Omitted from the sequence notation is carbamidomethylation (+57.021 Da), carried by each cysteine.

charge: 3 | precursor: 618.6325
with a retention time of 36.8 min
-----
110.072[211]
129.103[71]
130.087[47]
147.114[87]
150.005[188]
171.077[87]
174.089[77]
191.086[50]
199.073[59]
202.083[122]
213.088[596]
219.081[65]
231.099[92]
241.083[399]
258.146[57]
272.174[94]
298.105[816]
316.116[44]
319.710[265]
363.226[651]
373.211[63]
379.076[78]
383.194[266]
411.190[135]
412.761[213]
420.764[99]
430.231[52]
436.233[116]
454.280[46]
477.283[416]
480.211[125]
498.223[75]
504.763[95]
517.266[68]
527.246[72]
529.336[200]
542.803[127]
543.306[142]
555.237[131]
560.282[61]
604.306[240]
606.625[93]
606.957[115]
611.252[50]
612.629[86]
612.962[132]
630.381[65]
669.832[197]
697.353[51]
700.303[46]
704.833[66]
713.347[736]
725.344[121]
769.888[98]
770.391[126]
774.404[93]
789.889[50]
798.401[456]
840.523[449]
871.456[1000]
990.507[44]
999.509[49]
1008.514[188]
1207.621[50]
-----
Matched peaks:
147.114	y1 +K
373.211	y3 +PE
430.231	y4 +G
517.266	y5 +S
774.404	y8 +GLS
871.456	y9 +P
436.233	y9(2+)
1008.514	y10 +H
504.763	y10(2+)
1207.621	y12 +AQ
669.832	y13(2+) +M
713.347	y14(2+) +S
769.888	y15(2+) +L
798.401	y16(2+) +G
316.116	b3 +[Acetyl]-SEG
129.103	y1-18
130.087	y1-17
258.146	y2-18
990.507	y10-18
560.282	y11-17(2+)
704.833	y14-17(2+)
789.889	y16-17(2+)
241.083	b2-18
298.105	b3-18
411.190	b4-18
498.223	b5-18
700.303	b7-18
231.099	a2
612.629	p-18(3+)
612.962	p-17(3+)
191.086	int SM-28
219.081	int SM
110.072	immonium H
770.391	y15(2+)+i
Candidate peptides:
1. [Acetyl]-SEGLSMAQHPGLSSGPEK (confidence 99%)
Mods: acetylation on the N-terminus
Formula: C77H124N22O29S
Error: +7.1 ppm
Source protein: rRNA methyltransferase 1, mitochondrial (MRM1, Q6IN84)
Residues: 330-347
Precursor neutral mass: 1852.876 Da

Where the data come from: Derived from Homo sapiens. The peptides result from digestion with trypsin. The technique used to fragment the peptides was HCD.